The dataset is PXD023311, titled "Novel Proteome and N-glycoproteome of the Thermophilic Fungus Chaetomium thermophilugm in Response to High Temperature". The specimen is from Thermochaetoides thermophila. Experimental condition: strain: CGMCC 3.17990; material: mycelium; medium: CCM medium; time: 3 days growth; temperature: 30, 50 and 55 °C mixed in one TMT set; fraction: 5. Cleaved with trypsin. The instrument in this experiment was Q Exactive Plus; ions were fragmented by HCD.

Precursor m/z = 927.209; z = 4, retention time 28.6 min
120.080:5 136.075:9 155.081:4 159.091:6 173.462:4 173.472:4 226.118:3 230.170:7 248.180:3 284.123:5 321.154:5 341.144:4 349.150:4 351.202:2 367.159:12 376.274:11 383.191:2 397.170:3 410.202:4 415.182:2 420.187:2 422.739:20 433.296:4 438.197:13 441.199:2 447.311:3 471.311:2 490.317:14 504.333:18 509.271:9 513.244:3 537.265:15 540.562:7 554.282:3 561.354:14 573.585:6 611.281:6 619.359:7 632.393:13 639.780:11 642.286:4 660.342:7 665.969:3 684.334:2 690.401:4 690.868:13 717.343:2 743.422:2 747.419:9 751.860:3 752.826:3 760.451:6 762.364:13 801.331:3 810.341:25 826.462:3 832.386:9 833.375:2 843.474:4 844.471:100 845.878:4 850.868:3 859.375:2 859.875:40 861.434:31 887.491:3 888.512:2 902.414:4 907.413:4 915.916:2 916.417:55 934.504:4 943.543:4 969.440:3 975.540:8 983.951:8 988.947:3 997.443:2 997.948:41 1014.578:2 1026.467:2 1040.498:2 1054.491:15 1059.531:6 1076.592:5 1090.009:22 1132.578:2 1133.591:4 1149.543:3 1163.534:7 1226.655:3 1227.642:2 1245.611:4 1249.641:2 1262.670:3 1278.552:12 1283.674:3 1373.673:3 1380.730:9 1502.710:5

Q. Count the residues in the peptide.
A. The peptide is 32 residues long.

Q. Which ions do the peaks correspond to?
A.
| m/z | ion |
|---|---|
| 120.080 | imm. F |
| 136.075 | imm. Y |
| 155.081 | PG internal |
| 226.118 | PGA internal |
| 230.170 | intact tag |
| 284.123 | PDA internal |
| 341.144 | GPDA internal |
| 367.159 | PGPD internal |
| 376.274 | y1 |
| 383.191 | PDAV internal |
| 422.739 | y7++ |
| 438.197 | PGPDA internal |
| 441.199 | PEDV internal |
| 447.311 | y2 |
| 504.333 | y3 |
| 537.265 | PGPDAV internal |
| 540.562 | b13+++ |
| 554.282 | PEDVL internal |
| 573.585 | b14+++ |
| 611.281 | b15+++ |
| 619.359 | y4 |
| 639.780 | b10++ |
| 660.342 | b4 |
| 690.401 | y5 |
| 690.868 | y13++ |
| 717.343 | PEDVLY internal |
| 747.419 | y6 |
| 752.826 | b12++ |
| 801.331 | b13-H2O++ |
| 810.341 | b13++ |
| 826.462 | y7-H2O |
| 832.386 | b6 |
| 844.471 | y7 |
| 850.868 | b14-H2O++ |
| 859.875 | b14++ |
| 907.413 | b15-H2O++ |
| 916.417 | b15++ |
| 943.543 | y8 |
| 969.440 | b7 |
| 988.947 | b16-H2O++ |
| 997.948 | b16++ |
| 1014.578 | y9 |
| 1026.467 | b8 |
| 1054.491 | b17++ |
| 1090.009 | b18++ |
| 1163.534 | b9 |
| 1226.655 | y11 |
| 1278.552 | b10 |
| 1283.674 | y12 |
| 1380.730 | y13 |

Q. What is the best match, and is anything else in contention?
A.
1. (tmt)-ESVDGDHGHDPEDVLYIAFPGPDAVPGADGAK(tmt): 0.99

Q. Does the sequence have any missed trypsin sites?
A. None were missed.

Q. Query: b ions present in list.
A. b4, b6, b7, b8, b9, b10, b12, b13, b14, b15, b16, b17 and b18.

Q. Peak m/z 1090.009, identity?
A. The ion at m/z 1090.009 is b18++, corresponding to the first 18 residues (ESVDGDHGHDPEDVLYIA), charge 2+.

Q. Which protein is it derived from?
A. Endo-chitosanase (CTHT_0036340, G0S7C3, Chaetomium thermophilum), residues 203 to 234.